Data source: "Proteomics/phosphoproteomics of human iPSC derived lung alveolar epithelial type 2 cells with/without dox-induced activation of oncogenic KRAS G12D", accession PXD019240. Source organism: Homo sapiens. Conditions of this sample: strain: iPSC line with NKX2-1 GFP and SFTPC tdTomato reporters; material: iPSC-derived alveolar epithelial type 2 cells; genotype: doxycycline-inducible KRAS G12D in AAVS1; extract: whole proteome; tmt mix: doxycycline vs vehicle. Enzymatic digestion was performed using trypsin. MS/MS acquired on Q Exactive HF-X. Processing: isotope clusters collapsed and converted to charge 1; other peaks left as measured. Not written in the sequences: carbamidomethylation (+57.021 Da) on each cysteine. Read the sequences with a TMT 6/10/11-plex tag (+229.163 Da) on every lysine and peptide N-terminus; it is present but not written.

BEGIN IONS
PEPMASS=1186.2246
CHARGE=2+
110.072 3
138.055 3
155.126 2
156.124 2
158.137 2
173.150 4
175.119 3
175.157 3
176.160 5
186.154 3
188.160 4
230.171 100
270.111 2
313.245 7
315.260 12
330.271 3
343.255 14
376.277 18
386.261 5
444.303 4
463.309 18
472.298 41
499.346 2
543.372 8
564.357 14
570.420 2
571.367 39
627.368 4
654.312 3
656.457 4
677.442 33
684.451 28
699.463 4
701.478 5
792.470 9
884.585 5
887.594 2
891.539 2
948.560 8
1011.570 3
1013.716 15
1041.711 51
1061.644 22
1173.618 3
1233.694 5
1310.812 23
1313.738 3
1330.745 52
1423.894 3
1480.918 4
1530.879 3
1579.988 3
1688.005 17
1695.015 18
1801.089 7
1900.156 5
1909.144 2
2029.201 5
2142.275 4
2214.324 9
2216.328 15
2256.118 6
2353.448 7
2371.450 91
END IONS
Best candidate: IEVIKPGDLGVDLTSK
How sure: 0.99
Modified residues: only the fixed ones | Elemental formula: C99[13C]12H190N21[15N]3O31 | Precursor error: +0.2 ppm | Matched intensity: 86% | Bonds covered: 14 of 15 | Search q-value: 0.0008 | Protein's organism: Homo sapiens | Measured neutral mass: 2370.435 Da | Stretches of unproven order: G7-D8
Annotation: {"cleaved tag": 230.171, "parent": 2371.450, "y11": 1330.745, "b5": 1041.711, "b2": 472.298, "b3": 571.367, "y4": 677.442, "b4": 684.451, "b8": 1310.812, "y8": 1061.644, "y2": 463.309, "b12": 1695.015, "y1": 376.277, "y12": 1688.005, "a5": 1013.716, "b1": 343.255, "y3": 564.357, "a1": 315.260, "y5": 792.470, "a3": 543.372, "y7": 948.560, "y13": 1801.089, "y14": 1900.156, "y10": 1233.694, "y15": 2029.201, "a4": 656.457, "internal EVIK": 699.463, "a2": 444.303, "b10": 1480.918, "internal KPGD": 627.368, "b9": 1423.894, "b11": 1579.988, "y6": 891.539, "internal PGD": 270.111, "b14": 1909.144, "internal VIK": 570.420}